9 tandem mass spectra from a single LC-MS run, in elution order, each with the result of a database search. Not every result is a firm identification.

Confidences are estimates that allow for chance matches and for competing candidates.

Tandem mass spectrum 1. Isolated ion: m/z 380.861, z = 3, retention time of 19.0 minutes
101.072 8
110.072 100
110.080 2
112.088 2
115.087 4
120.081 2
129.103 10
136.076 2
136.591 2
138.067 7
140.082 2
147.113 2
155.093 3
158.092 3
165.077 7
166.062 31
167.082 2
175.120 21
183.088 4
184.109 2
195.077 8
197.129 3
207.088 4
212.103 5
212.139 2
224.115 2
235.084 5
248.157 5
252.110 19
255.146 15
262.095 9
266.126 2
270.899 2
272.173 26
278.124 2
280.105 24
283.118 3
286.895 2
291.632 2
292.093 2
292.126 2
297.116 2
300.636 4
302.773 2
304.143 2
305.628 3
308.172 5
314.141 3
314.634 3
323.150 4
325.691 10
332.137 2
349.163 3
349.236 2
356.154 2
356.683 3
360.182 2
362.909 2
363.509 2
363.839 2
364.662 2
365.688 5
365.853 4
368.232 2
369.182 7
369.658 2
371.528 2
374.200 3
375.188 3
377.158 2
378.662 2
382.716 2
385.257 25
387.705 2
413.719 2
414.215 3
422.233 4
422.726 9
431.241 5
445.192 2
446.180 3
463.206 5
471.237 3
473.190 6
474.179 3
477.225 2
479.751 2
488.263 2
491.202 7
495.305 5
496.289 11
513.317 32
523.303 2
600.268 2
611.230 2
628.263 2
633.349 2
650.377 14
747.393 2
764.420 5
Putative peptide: [Formyl]-HNPNHQLPR, probability 0.90
Chemical formula: C48H73N19O14
Bonds covered: 8 of 8
What each peak is: 101.072 -> immonium Q, 110.072 -> immonium H, 112.088 -> immonium R-NH3, 136.591 -> y2^2, 138.067 -> a1, 158.092 -> y1-NH3, 166.062 -> b1, 175.120 -> y1, 184.109 -> NP-CO internal, 212.103 -> NP internal, 252.110 -> a2, 255.146 -> y2-NH3, 262.095 -> b2-H2O, 266.126 -> HQ internal, 272.173 -> y2, 280.105 -> b2, 305.628 -> b5-H2O^2, 314.634 -> b5^2, 325.691 -> y5^2, 349.163 -> a3, 368.232 -> y3-NH3, 369.658 -> b6-H2O^2, 374.200 -> y6-NH3^2, 375.188 -> precursor-NH3^3, 377.158 -> b3, 378.662 -> b6^2, 382.716 -> y6^2, 385.257 -> y3, 422.726 -> y7-NH3^2, 431.241 -> y7^2, 463.206 -> a4, 473.190 -> b4-H2O, 474.179 -> b4-NH3, 477.225 -> PNHQ internal, 479.751 -> y8-NH3^2, 488.263 -> y8^2, 491.202 -> b4, 495.305 -> y4-H2O, 496.289 -> y4-NH3, 513.317 -> y4, 600.268 -> a5, 611.230 -> b5-NH3, 628.263 -> b5, 633.349 -> y5-NH3, 650.377 -> y5, 747.393 -> y6-NH3, 764.420 -> y6

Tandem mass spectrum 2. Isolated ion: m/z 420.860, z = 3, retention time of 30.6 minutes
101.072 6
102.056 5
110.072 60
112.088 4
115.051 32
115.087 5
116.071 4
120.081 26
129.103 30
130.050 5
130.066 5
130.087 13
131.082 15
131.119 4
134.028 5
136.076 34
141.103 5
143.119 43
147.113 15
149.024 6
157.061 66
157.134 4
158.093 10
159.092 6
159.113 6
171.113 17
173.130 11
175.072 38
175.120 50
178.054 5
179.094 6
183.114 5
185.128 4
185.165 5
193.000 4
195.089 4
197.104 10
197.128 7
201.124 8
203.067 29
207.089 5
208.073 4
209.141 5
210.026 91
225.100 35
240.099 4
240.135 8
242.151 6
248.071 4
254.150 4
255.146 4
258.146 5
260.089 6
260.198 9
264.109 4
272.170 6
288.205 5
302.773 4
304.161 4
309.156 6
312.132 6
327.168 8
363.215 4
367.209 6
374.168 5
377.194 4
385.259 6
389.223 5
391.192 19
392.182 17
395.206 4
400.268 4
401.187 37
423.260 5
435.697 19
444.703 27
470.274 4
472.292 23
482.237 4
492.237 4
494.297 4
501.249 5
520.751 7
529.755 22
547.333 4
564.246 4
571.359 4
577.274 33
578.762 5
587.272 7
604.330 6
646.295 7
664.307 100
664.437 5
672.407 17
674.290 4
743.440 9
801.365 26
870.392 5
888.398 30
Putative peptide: SN[Deamidated]GLSHSWSER, probability 0.99
Chemical formula: C52H77N17O20
Bonds covered: 10 of 10
What each peak is: 102.056 -> immonium E, 110.072 -> immonium H, 112.088 -> immonium R-NH3, 143.119 -> GL-CO internal, 158.093 -> y1-NH3, 159.092 -> immonium W, 171.113 -> GL internal, 173.130 -> LS-CO internal, 175.072 -> a2, 175.120 -> y1, 183.114 -> LS-H2O internal, 197.104 -> SH-CO internal, 201.124 -> LS internal, 203.067 -> b2, 207.089 -> SH-H2O internal, 225.100 -> SH internal, 240.135 -> GLS-H2O internal, 258.146 -> GLS internal, 260.089 -> b3, 304.161 -> y2, 312.132 -> SHS internal, 374.168 -> y3-NH3, 391.192 -> y3, 392.182 -> y6-H2O^2, 395.206 -> GLSH internal, 401.187 -> y6^2, 435.697 -> b8^2, 444.703 -> y7^2, 492.237 -> y8-H2O^2, 501.249 -> y8^2, 520.751 -> y9-H2O^2, 529.755 -> y9^2, 577.274 -> y4, 578.762 -> y10-NH3^2, 587.272 -> y10^2, 646.295 -> y5-H2O, 664.307 -> y5, 801.365 -> y6, 870.392 -> y7-H2O, 888.398 -> y7

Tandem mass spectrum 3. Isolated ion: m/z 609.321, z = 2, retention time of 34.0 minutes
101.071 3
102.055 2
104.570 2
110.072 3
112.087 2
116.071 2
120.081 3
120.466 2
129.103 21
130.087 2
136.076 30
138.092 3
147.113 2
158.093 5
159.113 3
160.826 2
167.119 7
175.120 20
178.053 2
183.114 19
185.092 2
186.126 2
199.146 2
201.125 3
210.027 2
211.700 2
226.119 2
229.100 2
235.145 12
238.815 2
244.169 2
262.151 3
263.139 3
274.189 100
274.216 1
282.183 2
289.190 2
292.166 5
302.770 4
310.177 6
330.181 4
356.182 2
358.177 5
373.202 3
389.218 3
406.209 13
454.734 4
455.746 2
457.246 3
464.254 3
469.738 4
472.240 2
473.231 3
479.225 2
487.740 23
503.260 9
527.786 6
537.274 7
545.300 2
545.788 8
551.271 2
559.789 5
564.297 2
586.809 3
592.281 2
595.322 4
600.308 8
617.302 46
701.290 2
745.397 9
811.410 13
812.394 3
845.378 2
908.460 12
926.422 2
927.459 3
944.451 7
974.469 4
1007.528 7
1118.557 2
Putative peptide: [Glu->pyro-Glu]-EVVYKNNDVR, probability 0.70; another sequence or form, probability 0.30
What each peak is: 102.055 -> immonium E, 112.087 -> immonium R-NH3, 136.076 -> immonium Y, 158.093 -> y1-NH3, 175.120 -> y1, 183.114 -> a2, 199.146 -> VV internal, 235.145 -> VY-CO internal, 263.139 -> VY internal, 274.189 -> y2, 282.183 -> a3, 292.166 -> b3-H2O, 310.177 -> b3, 373.202 -> y6^2, 389.218 -> y3, 406.209 -> b7-H2O^2, 454.734 -> y7^2, 503.260 -> y4, 600.308 -> precursor-H2O^2, 617.302 -> y5, 745.397 -> y6, 811.410 -> b7-H2O, 812.394 -> b7-NH3, 908.460 -> y7, 944.451 -> b8, 1007.528 -> y8

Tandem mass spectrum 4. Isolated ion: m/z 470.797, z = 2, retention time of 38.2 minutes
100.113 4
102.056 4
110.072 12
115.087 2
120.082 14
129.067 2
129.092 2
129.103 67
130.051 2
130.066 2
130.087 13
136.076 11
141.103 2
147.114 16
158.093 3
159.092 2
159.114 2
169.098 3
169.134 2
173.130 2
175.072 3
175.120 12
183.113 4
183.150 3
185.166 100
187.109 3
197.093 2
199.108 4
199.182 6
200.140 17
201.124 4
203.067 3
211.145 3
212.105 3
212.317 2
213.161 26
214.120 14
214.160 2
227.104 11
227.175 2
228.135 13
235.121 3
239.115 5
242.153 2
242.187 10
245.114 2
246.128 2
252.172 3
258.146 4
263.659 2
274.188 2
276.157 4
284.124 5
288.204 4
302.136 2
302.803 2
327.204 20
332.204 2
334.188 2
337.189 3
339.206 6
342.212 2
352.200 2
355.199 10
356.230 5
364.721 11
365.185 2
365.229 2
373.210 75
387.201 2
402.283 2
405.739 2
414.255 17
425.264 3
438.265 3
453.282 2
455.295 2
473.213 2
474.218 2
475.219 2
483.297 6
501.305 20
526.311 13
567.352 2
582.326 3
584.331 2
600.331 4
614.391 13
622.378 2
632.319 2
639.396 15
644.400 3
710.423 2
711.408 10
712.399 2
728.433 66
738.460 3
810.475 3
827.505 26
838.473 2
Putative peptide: IVNLKPEK, probability 0.99
Chemical formula: C43H77N11O12
Bonds covered: 7 of 7
What each peak is: 102.056 -> immonium E, 129.103 -> y1-H2O, 130.087 -> y1-NH3, 147.114 -> y1, 185.166 -> a2, 199.108 -> PE-CO internal, 200.140 -> NL-CO internal, 213.161 -> b2, 214.120 -> VN internal, 227.104 -> PE internal, 228.135 -> NL internal, 242.153 -> y4-H2O^2, 242.187 -> LK internal, 258.146 -> y2-H2O, 276.157 -> y2, 327.204 -> b3, 355.199 -> y3-H2O, 356.230 -> NLK internal, 364.721 -> y6^2, 373.210 -> y3, 405.739 -> y7-NH3^2, 414.255 -> y7^2, 453.282 -> NLKP internal, 483.297 -> y4-H2O, 501.305 -> y4, 614.391 -> y5, 710.423 -> y6-H2O, 711.408 -> y6-NH3, 728.433 -> y6, 810.475 -> y7-NH3, 827.505 -> y7

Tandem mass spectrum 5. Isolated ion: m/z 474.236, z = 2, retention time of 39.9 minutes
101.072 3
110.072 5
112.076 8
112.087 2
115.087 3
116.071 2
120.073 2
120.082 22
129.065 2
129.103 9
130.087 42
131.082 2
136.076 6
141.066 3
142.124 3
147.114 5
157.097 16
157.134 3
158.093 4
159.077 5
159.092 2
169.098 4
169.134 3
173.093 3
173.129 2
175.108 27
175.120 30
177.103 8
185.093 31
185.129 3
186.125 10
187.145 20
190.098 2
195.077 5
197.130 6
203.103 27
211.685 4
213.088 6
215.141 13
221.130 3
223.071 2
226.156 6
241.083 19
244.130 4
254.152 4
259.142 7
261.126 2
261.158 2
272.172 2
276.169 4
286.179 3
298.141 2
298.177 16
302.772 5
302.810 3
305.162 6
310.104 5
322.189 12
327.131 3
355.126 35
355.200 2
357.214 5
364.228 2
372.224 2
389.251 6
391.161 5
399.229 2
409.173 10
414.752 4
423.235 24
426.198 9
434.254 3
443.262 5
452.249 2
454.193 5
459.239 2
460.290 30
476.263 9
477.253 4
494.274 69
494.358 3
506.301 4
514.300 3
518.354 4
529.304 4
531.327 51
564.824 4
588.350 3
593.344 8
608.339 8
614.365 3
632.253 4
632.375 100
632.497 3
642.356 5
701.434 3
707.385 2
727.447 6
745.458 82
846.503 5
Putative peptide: EE[Dehydrated]NVATFR, probability 0.45; E[Dehydrated]ENVATFR, probability 0.45
The site of the modification is ambiguous.
What each peak is (top candidate): 112.087 -> immonium R-NH3, 120.082 -> immonium F, 158.093 -> y1-NH3, 175.120 -> y1, 213.088 -> a2, 223.071 -> b2-H2O, 241.083 -> b2, 305.162 -> y2-NH3, 322.189 -> y2, 327.131 -> a3, 355.126 -> b3, 423.235 -> y3, 426.198 -> a4, 454.193 -> b4, 476.263 -> y4-H2O, 477.253 -> y4-NH3, 494.274 -> y4, 593.344 -> y5, 707.385 -> y6

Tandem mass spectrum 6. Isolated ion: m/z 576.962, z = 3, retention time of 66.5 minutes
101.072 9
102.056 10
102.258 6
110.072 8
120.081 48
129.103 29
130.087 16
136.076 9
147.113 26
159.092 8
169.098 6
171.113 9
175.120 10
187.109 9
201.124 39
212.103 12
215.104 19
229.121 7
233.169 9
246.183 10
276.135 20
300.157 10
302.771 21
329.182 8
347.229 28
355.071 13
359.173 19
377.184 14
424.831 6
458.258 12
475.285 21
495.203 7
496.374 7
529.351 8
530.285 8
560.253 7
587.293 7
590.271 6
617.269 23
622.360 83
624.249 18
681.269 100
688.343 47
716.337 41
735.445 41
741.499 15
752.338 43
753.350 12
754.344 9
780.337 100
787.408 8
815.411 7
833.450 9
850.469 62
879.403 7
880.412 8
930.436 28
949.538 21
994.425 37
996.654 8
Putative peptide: [Formyl]-M[Oxidation]RYEGVVDIFQTVK, probability 0.85; another sequence or form, probability 0.15
Chemical formula: C77H121N19O24S
Bonds covered: 11 of 13
What each peak is: 101.072 -> immonium Q, 102.056 -> immonium E, 120.081 -> immonium F, 129.103 -> y1-H2O, 130.087 -> y1-NH3, 136.076 -> immonium Y, 147.113 -> y1, 187.109 -> VD-CO internal, 201.124 -> TV internal, 215.104 -> VD internal, 229.121 -> DI internal, 246.183 -> y2, 276.135 -> FQ internal, 329.182 -> QTV internal, 347.229 -> y3, 359.173 -> FQT-H2O internal, 377.184 -> FQT internal, 458.258 -> y4-NH3, 475.285 -> y4, 495.203 -> b3, 617.269 -> b5-CH4SO, 622.360 -> y5, 624.249 -> b4, 681.269 -> b5, 716.337 -> b6-CH4SO, 735.445 -> y6, 752.338 -> a6, 780.337 -> b6, 815.411 -> b7-CH4SO, 833.450 -> y7-NH3, 850.469 -> y7, 879.403 -> b7, 930.436 -> b8-CH4SO, 949.538 -> y8, 994.425 -> b8

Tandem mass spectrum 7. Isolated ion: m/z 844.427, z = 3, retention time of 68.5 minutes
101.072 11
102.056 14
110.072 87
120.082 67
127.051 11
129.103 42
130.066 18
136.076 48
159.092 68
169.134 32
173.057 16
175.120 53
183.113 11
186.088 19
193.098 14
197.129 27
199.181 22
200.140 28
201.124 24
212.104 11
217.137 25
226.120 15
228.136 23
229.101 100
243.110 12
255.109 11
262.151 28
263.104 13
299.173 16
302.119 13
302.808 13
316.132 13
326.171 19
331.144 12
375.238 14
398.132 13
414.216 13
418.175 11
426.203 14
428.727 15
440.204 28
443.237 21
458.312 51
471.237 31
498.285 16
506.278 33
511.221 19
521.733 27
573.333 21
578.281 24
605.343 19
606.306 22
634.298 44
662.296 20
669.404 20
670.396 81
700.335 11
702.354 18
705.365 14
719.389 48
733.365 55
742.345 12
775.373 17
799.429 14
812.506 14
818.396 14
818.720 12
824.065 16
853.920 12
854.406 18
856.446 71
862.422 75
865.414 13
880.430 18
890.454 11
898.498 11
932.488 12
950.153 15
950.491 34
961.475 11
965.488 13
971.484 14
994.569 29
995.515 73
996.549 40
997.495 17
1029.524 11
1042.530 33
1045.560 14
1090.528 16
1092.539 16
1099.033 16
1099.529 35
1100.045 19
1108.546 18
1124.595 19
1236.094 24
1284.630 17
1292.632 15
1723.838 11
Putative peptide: MLSATTM[Oxidation]IVQWEEPVEPN[Deamidated]GLIR, probability 0.65; M[Oxidation]LSATTMIVQWEEPVEPN[Deamidated]GLIR, probability 0.30
The site of the modification is ambiguous.
What each peak is (top candidate): 101.072 -> immonium Q, 102.056 -> immonium E, 159.092 -> immonium W, 175.120 -> y1, 217.137 -> a2, 458.312 -> y4, 498.285 -> y9^2, 573.333 -> y5, 670.396 -> y6, 775.373 -> y13-H2O^2, 799.429 -> y7, 865.414 -> b8, 890.454 -> y15^2, 898.498 -> y8, 1092.539 -> b10, 1124.595 -> y10

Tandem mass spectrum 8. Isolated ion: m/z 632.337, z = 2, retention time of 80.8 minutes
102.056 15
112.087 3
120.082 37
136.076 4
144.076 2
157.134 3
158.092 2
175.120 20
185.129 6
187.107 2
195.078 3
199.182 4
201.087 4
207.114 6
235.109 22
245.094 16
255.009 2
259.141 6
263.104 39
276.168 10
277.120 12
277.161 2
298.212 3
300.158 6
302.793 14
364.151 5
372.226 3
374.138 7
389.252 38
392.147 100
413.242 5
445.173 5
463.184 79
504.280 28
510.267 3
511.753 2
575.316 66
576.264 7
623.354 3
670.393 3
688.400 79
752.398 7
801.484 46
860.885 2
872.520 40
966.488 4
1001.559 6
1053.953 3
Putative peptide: [Formyl]-SFEALLADLTR, probability 0.90
Chemical formula: C56H90N14O19
Bonds covered: 9 of 10
What each peak is: 102.056 -> immonium E, 112.087 -> immonium R-NH3, 120.082 -> immonium F, 157.134 -> AL-CO internal, 158.092 -> y1-NH3, 175.120 -> y1, 185.129 -> AL internal, 201.087 -> EA internal, 235.109 -> a2, 245.094 -> b2-H2O, 259.141 -> y2-NH3, 263.104 -> b2, 276.168 -> y2, 277.120 -> FE internal, 298.212 -> ALL internal, 300.158 -> LAD internal, 364.151 -> a3, 372.226 -> y3-NH3, 374.138 -> b3-H2O, 389.252 -> y3, 392.147 -> b3, 413.242 -> LLAD internal, 445.173 -> b4-H2O, 463.184 -> b4, 504.280 -> y4, 575.316 -> y5, 576.264 -> b5, 670.393 -> y6-H2O, 688.400 -> y6, 801.484 -> y7, 872.520 -> y8, 1001.559 -> y9

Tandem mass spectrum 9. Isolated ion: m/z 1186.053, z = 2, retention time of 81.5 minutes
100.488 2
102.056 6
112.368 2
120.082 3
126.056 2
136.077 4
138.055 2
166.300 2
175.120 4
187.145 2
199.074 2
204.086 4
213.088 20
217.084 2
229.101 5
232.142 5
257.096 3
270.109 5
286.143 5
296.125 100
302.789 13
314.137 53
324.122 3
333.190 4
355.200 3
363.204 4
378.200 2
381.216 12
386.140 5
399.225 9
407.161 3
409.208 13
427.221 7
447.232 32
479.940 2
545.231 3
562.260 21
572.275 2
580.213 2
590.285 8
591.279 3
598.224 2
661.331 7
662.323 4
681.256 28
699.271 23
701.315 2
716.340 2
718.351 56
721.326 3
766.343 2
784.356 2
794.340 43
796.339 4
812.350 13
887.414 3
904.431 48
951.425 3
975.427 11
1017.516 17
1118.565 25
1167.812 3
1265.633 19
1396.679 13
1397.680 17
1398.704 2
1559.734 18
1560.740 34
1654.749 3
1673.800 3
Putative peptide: C[Pyro-carbamidomethyl]LEPDTIYMFTLWGVDNTGR, probability 0.40; another sequence or form, probability 0.60
What each peak is: 102.056 -> immonium E, 120.082 -> immonium F, 136.077 -> immonium Y, 175.120 -> y1, 199.074 -> DT-H2O internal, 213.088 -> PD internal, 217.084 -> DT internal, 229.101 -> a2, 232.142 -> y2, 257.096 -> b2, 296.125 -> PDT-H2O internal, 314.137 -> PDT internal, 333.190 -> y3, 386.140 -> b3, 427.221 -> PDTI internal, 447.232 -> y4, 545.231 -> y5-NH3, 562.260 -> y5, 580.213 -> b5-H2O, 590.285 -> PDTIY internal, 598.224 -> b5, 661.331 -> y6, 681.256 -> b6-H2O, 699.271 -> b6, 718.351 -> y7, 721.326 -> PDTIYM internal, 784.356 -> a7, 794.340 -> b7-H2O, 812.350 -> b7, 904.431 -> y8, 975.427 -> b8, 1017.516 -> y9, 1118.565 -> y10, 1265.633 -> y11, 1396.679 -> y12, 1397.680 -> y12 isotope, 1559.734 -> y13

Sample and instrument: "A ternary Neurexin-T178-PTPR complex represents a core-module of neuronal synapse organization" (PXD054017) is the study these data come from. Species listed for the study: Mus musculus and Rattus norvegicus. The enzyme used for digestion was trypsin. Which fragmentation method? HCD.